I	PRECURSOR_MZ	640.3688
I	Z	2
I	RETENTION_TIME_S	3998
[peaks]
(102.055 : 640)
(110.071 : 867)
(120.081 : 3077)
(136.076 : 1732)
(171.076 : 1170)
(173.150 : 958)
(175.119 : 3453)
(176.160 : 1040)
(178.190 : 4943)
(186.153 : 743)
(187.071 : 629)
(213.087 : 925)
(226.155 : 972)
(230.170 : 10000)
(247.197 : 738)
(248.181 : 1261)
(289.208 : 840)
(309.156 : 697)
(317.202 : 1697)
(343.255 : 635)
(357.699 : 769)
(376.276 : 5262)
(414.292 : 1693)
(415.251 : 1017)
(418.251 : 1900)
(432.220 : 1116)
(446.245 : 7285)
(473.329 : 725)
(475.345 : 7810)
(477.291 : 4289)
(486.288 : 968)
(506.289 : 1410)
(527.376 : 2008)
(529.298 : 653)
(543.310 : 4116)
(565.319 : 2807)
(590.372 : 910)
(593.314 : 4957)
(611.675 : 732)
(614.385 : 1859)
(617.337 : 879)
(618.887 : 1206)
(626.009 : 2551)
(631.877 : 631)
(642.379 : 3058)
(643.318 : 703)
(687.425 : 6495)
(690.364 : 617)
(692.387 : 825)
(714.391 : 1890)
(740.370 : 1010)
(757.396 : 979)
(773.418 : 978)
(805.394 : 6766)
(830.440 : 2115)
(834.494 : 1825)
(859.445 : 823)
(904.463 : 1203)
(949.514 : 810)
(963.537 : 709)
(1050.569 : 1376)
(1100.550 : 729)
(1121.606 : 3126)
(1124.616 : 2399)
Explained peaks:
immonium E 102.055
immonium F 120.081
int PD 213.087
intact tag 230.170
a1 289.208
b1 317.202
y1 376.276
a2 418.251
b2 446.245
y2 475.345
a3 565.319
y3 590.372
b3 593.314
y4 687.425
b4 690.364
b5 805.394
y5 834.494
b6 904.463
y6 963.537
Best candidate: (+229.16)-SEFPDVK(+229.16)
Probability: 99%
Next best: nothing close
PTMs: a TMT 6/10/11-plex tag on the N-terminus and a TMT 6/10/11-plex tag on K7
Formula: C53[13C]8H96N10[15N]2O17
Theoretical neutral mass: 1278.7225 Da
Error: +0.4 ppm
Matched intensity: 49%
Bond coverage: 6 of 6
Species: Homo sapiens
Order not shown by the fragments: none

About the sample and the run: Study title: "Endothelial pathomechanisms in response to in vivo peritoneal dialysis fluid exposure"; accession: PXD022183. Taxonomy: Homo sapiens. Cleaved with trypsin. Instrument = Q Exactive; fragmentation = HCD.